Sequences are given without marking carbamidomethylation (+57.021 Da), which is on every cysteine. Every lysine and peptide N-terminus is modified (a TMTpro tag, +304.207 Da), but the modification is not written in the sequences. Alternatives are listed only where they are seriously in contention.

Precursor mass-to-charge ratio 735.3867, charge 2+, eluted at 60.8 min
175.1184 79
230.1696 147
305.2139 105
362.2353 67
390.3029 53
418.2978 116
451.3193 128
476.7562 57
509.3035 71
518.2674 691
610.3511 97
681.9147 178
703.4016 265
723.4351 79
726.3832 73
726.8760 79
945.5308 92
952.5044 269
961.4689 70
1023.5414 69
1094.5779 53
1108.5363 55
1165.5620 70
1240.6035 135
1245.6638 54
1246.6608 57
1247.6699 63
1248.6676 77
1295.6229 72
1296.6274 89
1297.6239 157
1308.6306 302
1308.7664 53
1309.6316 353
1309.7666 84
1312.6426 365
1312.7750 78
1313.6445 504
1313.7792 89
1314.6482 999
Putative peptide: GFTLNDAANSR - high, 99%
Molecular formula: C56[13C]7H101N17[15N]2O21 | Error: -0.4 ppm | Organism: Homo sapiens | Stretches of unproven order: N5-D6, N9-S10
Peak identities:
- y1, 175.12
- tag ion, 305.21
- b1, 362.24
- b2, 509.30
- y5, 518.27
- b3, 610.35
- b4, 723.44
- prec-H2O^2, 726.38
- prec-NH3^2, 726.88
- b6, 952.50
- y9, 961.47
- b7, 1023.54
- b8, 1094.58
- y10, 1108.54

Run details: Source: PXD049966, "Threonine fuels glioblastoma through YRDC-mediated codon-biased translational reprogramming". The material is from Homo sapiens. Recorded for this sample: strain: GSC456; material: glioblastoma stem cells; health: glioblastoma; fraction: 04. Peptides were generated by digestion with trypsin. Spectra from Orbitrap Fusion Lumos, fragmentation method HCD.